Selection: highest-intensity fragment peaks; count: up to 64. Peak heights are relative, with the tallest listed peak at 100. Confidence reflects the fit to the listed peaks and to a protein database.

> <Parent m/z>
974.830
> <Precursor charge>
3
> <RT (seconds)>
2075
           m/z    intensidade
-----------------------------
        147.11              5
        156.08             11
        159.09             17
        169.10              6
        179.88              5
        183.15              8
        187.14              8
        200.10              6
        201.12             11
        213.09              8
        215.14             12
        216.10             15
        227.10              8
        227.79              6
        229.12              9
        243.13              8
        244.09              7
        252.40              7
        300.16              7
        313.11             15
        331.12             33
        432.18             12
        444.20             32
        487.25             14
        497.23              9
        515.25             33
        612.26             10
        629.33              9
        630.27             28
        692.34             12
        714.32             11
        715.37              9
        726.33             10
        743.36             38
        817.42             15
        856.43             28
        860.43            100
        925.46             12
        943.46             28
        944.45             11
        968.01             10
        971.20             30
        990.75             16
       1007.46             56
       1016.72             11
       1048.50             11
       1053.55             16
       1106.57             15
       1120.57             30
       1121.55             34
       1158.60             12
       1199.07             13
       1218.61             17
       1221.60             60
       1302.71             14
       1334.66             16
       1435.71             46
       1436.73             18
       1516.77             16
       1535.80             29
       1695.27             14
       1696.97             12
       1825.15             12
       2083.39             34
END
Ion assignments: 156.08 -> y1, 169.10 -> int. PA, 187.14 -> int. TI-CO, 201.12 -> int. LS, 215.14 -> int. TI, 216.10 -> int. SQ, 229.12 -> int. DI, 300.16 -> int. IAD, 313.11 -> b3-H2O, 331.12 -> b3, 432.18 -> y3, 444.20 -> b4, 487.25 -> a5, 497.23 -> b5-H2O, 515.25 -> b5, 612.26 -> b6-H2O, 630.27 -> b6, 692.34 -> y5, 726.33 -> b7-NH3, 743.36 -> b7, 817.42 -> y14^2, 856.43 -> b8, 860.43 -> y7, 925.46 -> b9-H2O, 943.46 -> b9, 1007.46 -> y8, 1120.57 -> y9, 1221.60 -> y10, 1334.66 -> y11, 1435.71 -> y12, 1516.77 -> y13-H2O
Best match: DSQIADILSTSGTVVTITIM[Oxidation]PAFIFEH [firm, 99%]
Bond coverage: 17 of 26; From protein: Syntenin-1 (SDCBP, O00560); Position in protein: 251-277; Precursor neutral mass: 2921.468 Da; Order taken from the database: D1-Q3, T10-T13, P21-A22, F23-I24, F25-E26

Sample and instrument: Species: Homo sapiens. Sample conditions: strain: HEK293T; material: virus-like particles; genotype: GAG-eDHFR bait; treatment: vehicle (DMSO). Fragmentation by HCD.